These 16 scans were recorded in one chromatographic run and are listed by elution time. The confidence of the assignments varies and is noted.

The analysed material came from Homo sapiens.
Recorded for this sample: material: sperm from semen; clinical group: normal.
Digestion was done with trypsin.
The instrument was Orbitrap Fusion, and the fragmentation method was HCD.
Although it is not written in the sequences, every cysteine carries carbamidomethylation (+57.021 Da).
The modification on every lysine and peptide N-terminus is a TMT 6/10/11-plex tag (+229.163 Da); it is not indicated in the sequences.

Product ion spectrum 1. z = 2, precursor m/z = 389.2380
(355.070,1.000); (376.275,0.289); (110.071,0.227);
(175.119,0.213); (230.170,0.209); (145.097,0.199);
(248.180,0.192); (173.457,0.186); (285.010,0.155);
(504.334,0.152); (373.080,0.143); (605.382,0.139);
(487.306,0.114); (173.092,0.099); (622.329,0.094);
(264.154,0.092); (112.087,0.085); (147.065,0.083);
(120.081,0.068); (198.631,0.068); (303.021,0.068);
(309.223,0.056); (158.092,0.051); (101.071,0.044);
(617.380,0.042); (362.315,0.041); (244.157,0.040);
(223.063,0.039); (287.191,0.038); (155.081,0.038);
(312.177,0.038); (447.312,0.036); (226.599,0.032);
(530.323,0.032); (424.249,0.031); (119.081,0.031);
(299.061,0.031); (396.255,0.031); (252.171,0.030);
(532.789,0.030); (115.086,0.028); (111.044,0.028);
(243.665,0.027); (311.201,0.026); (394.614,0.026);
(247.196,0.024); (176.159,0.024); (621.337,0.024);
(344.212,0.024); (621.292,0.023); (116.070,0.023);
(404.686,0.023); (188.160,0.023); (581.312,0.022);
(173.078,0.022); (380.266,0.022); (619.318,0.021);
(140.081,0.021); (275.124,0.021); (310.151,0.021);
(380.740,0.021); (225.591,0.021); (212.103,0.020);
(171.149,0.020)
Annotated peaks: none
Shortlist: no confident match
Observed mass: 776.461 Da

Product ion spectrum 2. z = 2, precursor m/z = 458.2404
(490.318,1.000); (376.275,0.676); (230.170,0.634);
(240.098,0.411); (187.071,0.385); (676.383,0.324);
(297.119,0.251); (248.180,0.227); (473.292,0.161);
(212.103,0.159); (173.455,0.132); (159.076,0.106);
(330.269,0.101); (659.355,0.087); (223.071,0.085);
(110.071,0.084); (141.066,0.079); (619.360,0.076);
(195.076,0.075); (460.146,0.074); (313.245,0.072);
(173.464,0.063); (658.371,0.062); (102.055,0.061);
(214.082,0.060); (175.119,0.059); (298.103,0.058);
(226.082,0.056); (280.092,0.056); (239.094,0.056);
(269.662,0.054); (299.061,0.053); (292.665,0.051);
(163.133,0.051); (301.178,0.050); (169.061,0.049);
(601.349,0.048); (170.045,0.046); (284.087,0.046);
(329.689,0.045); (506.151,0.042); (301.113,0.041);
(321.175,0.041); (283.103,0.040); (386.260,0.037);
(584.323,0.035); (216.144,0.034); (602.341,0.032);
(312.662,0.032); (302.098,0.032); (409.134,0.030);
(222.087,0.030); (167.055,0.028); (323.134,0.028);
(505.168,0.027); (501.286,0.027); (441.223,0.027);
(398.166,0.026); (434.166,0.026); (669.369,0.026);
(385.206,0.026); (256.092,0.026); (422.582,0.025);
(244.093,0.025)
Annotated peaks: none
Shortlist: not identified
Observed mass: 914.466 Da

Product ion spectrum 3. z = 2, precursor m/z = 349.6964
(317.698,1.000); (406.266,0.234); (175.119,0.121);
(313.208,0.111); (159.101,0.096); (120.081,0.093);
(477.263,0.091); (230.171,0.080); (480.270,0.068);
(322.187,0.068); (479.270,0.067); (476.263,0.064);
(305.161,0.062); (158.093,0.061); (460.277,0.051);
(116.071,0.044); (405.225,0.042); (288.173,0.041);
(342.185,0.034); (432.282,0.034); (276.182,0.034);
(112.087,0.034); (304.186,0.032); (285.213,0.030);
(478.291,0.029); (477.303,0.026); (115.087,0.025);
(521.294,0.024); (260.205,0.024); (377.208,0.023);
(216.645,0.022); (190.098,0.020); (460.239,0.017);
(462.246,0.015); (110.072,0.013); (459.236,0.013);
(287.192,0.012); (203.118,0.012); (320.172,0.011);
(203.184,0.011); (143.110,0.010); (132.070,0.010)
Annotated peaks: none
Shortlist: no peptide assigned
Observed mass: 697.378 Da

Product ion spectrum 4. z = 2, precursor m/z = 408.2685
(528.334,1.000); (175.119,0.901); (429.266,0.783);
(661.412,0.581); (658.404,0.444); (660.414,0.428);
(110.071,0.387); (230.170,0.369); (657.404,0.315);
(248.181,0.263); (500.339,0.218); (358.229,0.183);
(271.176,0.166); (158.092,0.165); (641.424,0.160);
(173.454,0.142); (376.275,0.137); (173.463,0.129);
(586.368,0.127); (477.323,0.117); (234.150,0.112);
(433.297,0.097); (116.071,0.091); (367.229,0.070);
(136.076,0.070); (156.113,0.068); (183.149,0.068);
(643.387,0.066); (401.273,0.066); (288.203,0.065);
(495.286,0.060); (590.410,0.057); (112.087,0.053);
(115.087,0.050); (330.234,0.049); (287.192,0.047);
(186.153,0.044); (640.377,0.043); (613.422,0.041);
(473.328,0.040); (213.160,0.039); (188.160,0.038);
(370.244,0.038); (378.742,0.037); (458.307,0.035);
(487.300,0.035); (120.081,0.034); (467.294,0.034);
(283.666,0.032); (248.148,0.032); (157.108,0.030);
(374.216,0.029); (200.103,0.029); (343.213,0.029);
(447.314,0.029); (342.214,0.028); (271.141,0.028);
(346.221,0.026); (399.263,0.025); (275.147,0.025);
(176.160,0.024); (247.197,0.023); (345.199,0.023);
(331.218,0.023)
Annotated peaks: none
Shortlist: no peptide assigned
Observed mass: 814.522 Da

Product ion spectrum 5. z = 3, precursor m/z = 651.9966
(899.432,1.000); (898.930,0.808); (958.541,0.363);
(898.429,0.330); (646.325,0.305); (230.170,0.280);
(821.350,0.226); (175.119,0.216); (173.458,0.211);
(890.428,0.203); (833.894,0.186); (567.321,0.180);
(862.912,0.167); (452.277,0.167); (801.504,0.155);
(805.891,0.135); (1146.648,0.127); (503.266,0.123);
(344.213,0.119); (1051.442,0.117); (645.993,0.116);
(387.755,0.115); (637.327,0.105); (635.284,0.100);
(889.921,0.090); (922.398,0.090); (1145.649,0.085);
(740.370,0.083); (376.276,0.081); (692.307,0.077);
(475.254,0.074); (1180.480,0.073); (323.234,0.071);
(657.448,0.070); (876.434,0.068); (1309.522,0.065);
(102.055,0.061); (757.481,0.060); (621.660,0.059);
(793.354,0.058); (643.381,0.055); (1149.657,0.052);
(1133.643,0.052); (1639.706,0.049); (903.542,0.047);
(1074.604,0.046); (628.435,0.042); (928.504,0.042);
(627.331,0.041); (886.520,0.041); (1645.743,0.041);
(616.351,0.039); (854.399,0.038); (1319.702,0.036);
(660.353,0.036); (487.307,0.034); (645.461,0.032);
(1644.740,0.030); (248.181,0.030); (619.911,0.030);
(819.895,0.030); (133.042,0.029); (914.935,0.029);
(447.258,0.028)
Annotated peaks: none
Shortlist: unidentified
Observed mass: 1952.968 Da

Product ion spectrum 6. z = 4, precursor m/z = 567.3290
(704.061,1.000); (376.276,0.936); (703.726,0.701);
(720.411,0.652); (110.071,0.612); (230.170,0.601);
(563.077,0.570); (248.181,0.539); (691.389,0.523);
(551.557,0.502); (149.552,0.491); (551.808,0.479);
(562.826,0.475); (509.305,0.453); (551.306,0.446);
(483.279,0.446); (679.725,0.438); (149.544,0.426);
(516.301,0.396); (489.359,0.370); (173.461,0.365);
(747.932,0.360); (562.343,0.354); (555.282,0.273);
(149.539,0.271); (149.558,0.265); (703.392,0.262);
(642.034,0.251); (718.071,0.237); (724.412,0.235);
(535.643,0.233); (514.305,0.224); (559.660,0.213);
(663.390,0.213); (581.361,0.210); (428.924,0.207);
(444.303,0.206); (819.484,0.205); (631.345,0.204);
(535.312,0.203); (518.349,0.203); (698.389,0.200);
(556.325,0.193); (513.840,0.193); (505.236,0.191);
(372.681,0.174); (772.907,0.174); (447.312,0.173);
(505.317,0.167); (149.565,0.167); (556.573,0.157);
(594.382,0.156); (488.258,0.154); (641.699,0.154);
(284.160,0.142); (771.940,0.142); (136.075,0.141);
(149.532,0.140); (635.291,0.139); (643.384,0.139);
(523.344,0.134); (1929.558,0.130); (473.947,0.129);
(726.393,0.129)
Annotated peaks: none
Shortlist: none found
Observed mass: 2265.287 Da

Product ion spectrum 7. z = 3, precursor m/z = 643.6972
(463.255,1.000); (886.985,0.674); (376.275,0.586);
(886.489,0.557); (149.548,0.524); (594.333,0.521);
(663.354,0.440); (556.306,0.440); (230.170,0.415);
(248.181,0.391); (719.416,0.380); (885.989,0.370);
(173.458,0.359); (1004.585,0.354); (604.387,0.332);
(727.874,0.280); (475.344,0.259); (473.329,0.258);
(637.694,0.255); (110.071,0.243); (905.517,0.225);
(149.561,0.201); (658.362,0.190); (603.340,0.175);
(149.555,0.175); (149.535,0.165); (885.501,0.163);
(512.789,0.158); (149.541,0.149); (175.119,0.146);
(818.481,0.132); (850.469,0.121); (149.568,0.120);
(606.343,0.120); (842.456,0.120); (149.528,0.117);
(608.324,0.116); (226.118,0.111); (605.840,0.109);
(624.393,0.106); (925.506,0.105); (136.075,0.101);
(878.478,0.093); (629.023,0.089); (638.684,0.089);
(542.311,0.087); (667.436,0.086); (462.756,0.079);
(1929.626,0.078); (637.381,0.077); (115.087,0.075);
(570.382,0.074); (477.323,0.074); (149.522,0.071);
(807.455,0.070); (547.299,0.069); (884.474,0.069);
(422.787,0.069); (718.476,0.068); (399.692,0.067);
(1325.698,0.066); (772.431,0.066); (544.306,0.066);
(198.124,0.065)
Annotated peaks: none
Shortlist: no confident match
Observed mass: 1928.070 Da

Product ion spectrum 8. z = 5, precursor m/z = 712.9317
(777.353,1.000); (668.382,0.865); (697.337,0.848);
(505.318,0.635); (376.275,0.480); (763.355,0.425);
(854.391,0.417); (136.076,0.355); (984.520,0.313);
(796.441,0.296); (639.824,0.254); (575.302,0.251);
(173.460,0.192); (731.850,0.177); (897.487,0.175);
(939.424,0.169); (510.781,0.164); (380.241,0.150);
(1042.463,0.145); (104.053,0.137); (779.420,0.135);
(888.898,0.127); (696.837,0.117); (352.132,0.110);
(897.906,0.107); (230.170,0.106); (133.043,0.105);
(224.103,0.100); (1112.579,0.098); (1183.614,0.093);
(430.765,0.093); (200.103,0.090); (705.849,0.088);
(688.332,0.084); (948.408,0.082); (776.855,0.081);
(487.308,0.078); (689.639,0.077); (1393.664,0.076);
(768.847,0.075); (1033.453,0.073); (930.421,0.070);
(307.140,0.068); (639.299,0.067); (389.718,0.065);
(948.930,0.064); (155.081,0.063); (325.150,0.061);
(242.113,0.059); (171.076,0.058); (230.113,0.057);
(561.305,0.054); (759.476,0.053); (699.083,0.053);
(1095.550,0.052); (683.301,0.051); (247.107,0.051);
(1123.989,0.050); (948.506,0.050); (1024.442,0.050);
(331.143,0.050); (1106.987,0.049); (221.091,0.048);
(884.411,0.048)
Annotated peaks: 104.053 [Imm-M] | 133.043 [Imm-C(cam)] | 136.076 [Imm-Y] | 155.081 [internal PG] | 200.103 [internal AQ] | 221.091 [internal GY] | 224.103 [internal PGS-18] | 230.113 [internal TQ] | 230.170 [tag ion] | 242.113 [internal PGS] | 331.143 [internal MAQ] | 352.132 [internal MGY] | 376.275 [y1] | 380.241 [b3^2+] | 389.718 [y4-18^2+] | 430.765 [b4^2+] | 487.308 [y2-18] | 505.318 [y2] | 510.781 [b5^2+] | 575.302 [b6^2+] | 639.824 [b7^2+] | 668.382 [y3] | 688.332 [b8-18^2+] | 697.337 [b8^2+] | 759.476 [b3] | 768.847 [b9-17^2+] | 777.353 [b9^2+] | 779.420 [y4-17] | 796.441 [y4] | 854.391 [b11^2+] | 888.898 [b12-18^2+] | 897.487 [y5] | 897.906 [b12^2+] | 939.424 [b13-18^2+] | 984.520 [y6] | 1033.453 [b15-18^2+] | 1042.463 [b15^2+] | 1095.550 [y7-17] | 1112.579 [y7] | 1123.989 [b16^2+] | 1183.614 [y8] | 1393.664 [b8]
Shortlist:
1) GKDTCEEDCPGSTMGYMAQSTQYEK [0.99]
PTMs: only the fixed ones
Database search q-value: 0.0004
Protein's organism: Homo sapiens
Observed mass: 3559.622 Da
Order not shown by the fragments: G1-D3, P10-G11, T13-G15

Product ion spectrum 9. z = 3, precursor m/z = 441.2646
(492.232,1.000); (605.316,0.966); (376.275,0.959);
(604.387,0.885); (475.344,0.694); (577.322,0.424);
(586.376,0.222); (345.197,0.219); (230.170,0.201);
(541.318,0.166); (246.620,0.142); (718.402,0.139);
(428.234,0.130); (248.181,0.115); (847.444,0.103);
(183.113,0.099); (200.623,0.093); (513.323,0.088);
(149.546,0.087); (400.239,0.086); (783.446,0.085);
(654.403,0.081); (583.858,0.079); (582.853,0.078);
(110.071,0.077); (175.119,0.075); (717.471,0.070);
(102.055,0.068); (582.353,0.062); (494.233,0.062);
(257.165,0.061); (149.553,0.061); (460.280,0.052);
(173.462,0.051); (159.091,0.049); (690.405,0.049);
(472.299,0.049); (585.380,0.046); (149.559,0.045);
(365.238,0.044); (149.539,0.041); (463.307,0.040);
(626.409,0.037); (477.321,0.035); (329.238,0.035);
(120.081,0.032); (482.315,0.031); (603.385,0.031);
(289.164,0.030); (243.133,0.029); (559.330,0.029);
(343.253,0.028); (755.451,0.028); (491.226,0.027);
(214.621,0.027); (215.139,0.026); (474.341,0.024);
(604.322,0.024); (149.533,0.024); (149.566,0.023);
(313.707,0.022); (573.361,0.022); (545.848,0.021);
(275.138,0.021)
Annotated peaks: 102.055 [Imm-E] | 215.139 [internal LE-28] | 230.170 [tag ion] | 243.133 [internal LE] | 345.197 [b1] | 376.275 [y1] | 428.234 [b2-64] | 475.344 [y2] | 492.232 [b2] | 541.318 [b3-64] | 577.322 [a3] | 586.376 [y3-18] | 604.387 [y3] | 605.316 [b3] | 654.403 [b4-64] | 690.405 [a4] | 717.471 [y4] | 718.402 [b4] | 783.446 [b5-64] | 847.444 [b5]
Shortlist:
1) DM(ox)LLEVK [0.99]
PTMs: oxidation on M2
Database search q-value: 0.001
Protein's organism: Homo sapiens
Observed mass: 1320.772 Da
Order not shown by the fragments: none

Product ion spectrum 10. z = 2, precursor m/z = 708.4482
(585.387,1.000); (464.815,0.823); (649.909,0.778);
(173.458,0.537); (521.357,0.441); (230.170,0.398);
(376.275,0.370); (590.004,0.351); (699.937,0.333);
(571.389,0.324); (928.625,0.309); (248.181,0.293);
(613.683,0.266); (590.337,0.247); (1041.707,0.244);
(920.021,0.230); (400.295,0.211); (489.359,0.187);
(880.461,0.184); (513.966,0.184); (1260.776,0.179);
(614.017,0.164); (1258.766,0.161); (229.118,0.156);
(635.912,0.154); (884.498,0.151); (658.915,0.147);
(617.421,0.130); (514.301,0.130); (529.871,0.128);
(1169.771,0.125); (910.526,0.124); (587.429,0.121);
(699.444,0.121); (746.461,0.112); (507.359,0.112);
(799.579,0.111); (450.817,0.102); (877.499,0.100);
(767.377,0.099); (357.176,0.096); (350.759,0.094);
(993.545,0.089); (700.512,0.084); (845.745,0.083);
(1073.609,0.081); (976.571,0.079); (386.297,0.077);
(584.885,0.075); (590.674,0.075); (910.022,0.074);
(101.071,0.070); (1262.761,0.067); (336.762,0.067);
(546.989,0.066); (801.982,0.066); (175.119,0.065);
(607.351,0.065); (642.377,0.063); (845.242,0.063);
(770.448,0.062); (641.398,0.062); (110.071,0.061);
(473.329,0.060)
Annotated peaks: 101.071 [Imm-Q] | 229.118 [y2-18] | 230.170 [tag ion] | 357.176 [y3-18] | 464.815 [b4^2+] | 521.357 [b5^2+] | 585.387 [b6^2+] | 587.429 [b1] | 641.398 [b7-17^2+] | 649.909 [b7^2+] | 699.444 [p-18^2+] | 699.937 [p-17^2+] | 700.512 [b2] | 799.579 [b3] | 928.625 [b4] | 1041.707 [b5] | 1169.771 [b6]
Shortlist:
1) KIVELQEV [0.85]
PTMs: only the fixed ones
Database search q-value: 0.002
Protein's organism: Homo sapiens
Observed mass: 1414.882 Da
Order not shown by the fragments: none

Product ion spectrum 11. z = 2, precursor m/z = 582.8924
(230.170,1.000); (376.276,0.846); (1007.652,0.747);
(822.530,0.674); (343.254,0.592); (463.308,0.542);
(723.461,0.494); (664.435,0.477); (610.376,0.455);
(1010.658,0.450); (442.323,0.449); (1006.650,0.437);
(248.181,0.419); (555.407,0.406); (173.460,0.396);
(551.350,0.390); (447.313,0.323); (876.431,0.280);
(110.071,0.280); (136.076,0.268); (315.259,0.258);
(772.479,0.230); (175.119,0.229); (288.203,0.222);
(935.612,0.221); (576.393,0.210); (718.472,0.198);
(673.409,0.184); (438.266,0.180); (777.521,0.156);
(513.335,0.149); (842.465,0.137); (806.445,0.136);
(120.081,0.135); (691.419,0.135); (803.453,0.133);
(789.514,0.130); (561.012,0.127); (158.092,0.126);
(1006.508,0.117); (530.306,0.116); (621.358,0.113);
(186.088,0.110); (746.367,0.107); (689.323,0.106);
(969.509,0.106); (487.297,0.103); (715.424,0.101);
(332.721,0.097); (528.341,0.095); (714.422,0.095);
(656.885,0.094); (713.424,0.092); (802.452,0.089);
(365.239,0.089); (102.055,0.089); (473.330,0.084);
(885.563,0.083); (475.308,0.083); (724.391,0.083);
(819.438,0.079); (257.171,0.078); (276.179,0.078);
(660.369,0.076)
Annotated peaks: none
Shortlist: unidentified
Observed mass: 1163.770 Da
Seems to contain ions of: HALIIYDDLSK, charge 3, m/z 582.68; its peaks: 376.276 [y1] | 438.266 [b2] | 463.308 [y2] | 551.350 [b3] | 576.393 [y3] | 664.435 [b4] | 691.419 [y4] | 777.521 [b5] | 806.445 [y5] | 969.509 [y6]

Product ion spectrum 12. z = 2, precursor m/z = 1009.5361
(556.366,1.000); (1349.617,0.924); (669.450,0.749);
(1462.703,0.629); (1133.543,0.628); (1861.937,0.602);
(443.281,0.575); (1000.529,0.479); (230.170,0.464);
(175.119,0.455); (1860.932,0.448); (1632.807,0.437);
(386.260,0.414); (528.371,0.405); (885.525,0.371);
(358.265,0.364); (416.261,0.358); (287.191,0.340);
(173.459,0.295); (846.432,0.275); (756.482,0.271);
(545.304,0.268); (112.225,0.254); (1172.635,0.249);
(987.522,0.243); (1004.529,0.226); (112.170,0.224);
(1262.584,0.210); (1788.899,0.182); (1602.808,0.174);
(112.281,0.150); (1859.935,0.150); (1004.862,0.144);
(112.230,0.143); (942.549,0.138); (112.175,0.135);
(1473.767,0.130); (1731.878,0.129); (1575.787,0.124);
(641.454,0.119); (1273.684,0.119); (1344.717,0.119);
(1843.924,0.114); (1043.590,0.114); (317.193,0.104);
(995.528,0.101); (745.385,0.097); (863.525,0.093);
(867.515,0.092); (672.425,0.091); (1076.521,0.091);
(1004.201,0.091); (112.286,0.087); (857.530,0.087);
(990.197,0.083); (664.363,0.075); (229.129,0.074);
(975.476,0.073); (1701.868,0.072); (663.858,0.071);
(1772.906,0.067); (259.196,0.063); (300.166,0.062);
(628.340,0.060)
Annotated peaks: 175.119 [y1] | 229.129 [y2-17] | 230.170 [tag ion] | 259.196 [a1] | 287.191 [b1] | 300.166 [y3-17] | 317.193 [y3] | 358.265 [a2] | 386.260 [b2] | 416.261 [y4] | 443.281 [b3] | 528.371 [a4] | 545.304 [y5] | 556.366 [b4] | 641.454 [a5] | 669.450 [b5] | 745.385 [y7] | 756.482 [b6] | 846.432 [y8] | 857.530 [a7] | 867.515 [b7-18] | 885.525 [b7] | 942.549 [b8] | 975.476 [y9] | 1000.529 [p-18^2+] | 1043.590 [b9] | 1076.521 [y10] | 1133.543 [y11] | 1172.635 [b10] | 1262.584 [y12] | 1273.684 [b11] | 1344.717 [b12] | 1349.617 [y13] | 1462.703 [y14] | 1473.767 [b13] | 1575.787 [y15] | 1602.808 [b14] | 1632.807 [y16] | 1701.868 [b15] | 1731.878 [y17] | 1772.906 [b16]
Shortlist:
1) GVGIISEGTETAEEVAAR [0.99]
PTMs: only the fixed ones
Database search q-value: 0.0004
Protein's organism: Homo sapiens
Observed mass: 2017.058 Da
Order not shown by the fragments: none

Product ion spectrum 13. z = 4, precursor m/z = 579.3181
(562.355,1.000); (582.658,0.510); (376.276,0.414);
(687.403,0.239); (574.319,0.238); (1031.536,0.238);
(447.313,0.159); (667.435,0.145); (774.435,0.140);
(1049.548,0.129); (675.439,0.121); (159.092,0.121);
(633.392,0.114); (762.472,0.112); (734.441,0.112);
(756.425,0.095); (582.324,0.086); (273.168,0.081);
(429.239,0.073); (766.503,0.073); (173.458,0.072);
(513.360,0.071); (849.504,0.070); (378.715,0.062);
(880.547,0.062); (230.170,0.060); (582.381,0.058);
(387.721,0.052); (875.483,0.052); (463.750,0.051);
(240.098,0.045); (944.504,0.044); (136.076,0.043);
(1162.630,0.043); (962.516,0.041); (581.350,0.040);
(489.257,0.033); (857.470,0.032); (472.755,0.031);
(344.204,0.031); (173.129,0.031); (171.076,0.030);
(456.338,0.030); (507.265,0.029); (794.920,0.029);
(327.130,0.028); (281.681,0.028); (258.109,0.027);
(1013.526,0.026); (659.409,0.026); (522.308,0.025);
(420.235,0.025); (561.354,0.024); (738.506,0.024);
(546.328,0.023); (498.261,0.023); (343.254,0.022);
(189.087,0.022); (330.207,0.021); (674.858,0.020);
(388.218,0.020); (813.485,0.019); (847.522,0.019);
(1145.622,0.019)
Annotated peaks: none
Shortlist: unassigned
Observed mass: 2313.243 Da

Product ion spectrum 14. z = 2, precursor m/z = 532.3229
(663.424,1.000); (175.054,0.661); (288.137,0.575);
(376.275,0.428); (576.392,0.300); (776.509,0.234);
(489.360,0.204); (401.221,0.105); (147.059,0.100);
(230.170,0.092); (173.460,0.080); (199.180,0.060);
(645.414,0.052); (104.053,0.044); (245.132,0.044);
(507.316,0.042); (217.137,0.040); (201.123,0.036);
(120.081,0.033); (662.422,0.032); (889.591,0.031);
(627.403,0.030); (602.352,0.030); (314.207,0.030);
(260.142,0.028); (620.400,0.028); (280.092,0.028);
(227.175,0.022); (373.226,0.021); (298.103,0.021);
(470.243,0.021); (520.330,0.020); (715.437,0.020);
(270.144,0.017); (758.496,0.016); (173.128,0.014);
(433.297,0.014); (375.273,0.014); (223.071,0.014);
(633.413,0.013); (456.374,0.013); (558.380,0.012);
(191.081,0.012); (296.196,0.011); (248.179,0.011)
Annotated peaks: none
Shortlist: no reliable match
Observed mass: 1062.631 Da

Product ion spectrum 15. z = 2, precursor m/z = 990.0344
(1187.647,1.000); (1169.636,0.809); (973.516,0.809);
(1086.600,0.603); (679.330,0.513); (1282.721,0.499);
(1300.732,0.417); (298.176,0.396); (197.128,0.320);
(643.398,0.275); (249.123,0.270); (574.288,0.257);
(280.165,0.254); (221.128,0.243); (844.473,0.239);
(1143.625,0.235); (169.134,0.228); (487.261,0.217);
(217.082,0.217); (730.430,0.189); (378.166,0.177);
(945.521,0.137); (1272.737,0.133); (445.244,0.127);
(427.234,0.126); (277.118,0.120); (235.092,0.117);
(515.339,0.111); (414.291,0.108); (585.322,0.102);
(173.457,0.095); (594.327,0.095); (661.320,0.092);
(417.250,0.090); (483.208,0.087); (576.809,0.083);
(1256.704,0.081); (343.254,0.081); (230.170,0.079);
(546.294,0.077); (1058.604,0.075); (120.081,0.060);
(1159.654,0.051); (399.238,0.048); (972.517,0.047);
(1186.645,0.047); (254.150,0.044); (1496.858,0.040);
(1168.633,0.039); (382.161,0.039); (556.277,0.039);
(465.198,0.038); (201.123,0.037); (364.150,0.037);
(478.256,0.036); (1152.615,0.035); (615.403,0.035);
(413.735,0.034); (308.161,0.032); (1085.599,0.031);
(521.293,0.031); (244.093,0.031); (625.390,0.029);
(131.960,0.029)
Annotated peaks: none
Shortlist: unidentified
Observed mass: 1978.054 Da

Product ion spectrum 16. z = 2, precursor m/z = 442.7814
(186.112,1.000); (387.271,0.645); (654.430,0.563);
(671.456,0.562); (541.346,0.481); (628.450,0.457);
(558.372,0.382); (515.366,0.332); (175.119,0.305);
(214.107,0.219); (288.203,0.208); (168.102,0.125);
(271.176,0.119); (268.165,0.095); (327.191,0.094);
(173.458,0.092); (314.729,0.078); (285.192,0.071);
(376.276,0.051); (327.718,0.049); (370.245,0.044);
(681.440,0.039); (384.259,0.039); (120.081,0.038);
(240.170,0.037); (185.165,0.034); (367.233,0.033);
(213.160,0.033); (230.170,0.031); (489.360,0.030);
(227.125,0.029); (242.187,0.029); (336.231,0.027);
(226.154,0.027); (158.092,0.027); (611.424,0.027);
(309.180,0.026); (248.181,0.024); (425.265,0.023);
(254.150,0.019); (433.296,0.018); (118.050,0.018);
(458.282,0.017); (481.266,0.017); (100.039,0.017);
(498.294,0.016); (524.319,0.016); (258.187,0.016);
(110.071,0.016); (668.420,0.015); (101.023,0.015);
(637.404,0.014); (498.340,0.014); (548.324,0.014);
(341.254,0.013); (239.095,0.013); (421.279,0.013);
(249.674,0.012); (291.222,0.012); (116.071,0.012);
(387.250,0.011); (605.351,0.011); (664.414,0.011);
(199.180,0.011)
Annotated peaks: none
Shortlist: unidentified
Observed mass: 883.548 Da